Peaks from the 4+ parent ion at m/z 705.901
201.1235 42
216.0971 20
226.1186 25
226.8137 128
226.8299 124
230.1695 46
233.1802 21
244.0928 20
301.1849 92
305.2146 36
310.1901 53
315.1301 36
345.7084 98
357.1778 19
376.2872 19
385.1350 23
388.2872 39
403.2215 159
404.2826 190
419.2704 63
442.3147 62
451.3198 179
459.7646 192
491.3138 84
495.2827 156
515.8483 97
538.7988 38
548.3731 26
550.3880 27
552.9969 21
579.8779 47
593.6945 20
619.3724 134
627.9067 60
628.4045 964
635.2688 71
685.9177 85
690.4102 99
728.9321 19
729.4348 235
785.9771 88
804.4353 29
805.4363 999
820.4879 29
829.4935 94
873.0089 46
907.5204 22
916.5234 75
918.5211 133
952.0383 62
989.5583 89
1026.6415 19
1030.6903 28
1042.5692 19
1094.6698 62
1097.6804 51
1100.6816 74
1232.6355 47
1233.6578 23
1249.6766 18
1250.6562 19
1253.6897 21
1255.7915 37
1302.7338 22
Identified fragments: b5+ (805.4363); y5++ (628.4045); y7++ (729.4348); b1+ (404.2826); y1+ (451.3198); b3+ (619.3724); b6+ (918.5211); b4+ (690.4102); y3++ (515.8483); y9++ (829.4935); b7+ (989.5583); y8++ (785.9771); y6++ (685.9177); b2+ (491.3138); y11++ (916.5234); y5+++ (419.2704); y12++ (952.0383); y2++ (442.3147); b10-H2O+ (1232.6355); y4++ (579.8779); y10++ (873.0089); int(SL) (201.1235); y5+ (1255.7915); tag ion (305.2146); int(QAD) (315.1301); y9-H2O++ (820.4879); y3+ (1030.6903); int(PQ) (226.1186); y11-H2O++ (907.5204); int(SQ) (216.0971); b10+ (1250.6562); a1+ (376.2872)
ID: (tmtpro)-VSQADIASSSLSDPQFK(tmtpro)K(tmtpro)
Estimated probability: 99%
Monoisotopic mass: 2819.5851 Da; Cleavages seen: 17 of 17; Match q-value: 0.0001; From protein: Putative lipoprotein LipL45 (Bd1035, Q6MP32); Organism: Bdellovibrio bacteriovorus

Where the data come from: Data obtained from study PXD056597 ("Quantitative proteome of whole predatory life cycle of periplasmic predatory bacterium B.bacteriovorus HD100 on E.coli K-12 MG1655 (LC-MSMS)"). The sample material stems from Bdellovibrio bacteriovorus HD100. Recorded for this sample: strain: HD100 and K-12 MG1655; material: cell pellet; genotype: wild type; medium: Ca/HEPES buffer. For digestion, trypsin was used. MS used: Orbitrap Fusion Lumos.